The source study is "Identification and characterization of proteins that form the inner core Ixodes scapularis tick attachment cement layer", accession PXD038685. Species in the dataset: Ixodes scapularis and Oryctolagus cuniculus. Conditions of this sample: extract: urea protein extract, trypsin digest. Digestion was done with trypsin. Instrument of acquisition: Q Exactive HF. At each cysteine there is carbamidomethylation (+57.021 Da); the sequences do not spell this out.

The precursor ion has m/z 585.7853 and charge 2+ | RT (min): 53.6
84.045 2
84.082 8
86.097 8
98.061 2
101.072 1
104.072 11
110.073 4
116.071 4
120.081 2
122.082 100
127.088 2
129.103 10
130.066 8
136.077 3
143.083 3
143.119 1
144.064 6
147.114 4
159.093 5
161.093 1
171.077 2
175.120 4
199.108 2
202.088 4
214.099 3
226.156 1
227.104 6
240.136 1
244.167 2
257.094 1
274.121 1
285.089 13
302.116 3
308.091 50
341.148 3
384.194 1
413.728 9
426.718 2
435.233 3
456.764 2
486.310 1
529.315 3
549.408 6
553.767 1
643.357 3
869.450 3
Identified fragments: 147.114 -> y1, 529.315 -> y4, 643.357 -> y5, 869.450 -> y7, 435.233 -> y7++, 302.116 -> b2, 129.103 -> y1-H2O, 426.718 -> y7-NH3++, 274.121 -> a2, 84.045 -> imm E-H2O, 84.082 -> imm K-NH3, 159.093 -> imm W
Top candidate: WDPENPK[+43.0058]NK [0.40]
Observed mass: 1169.556 Da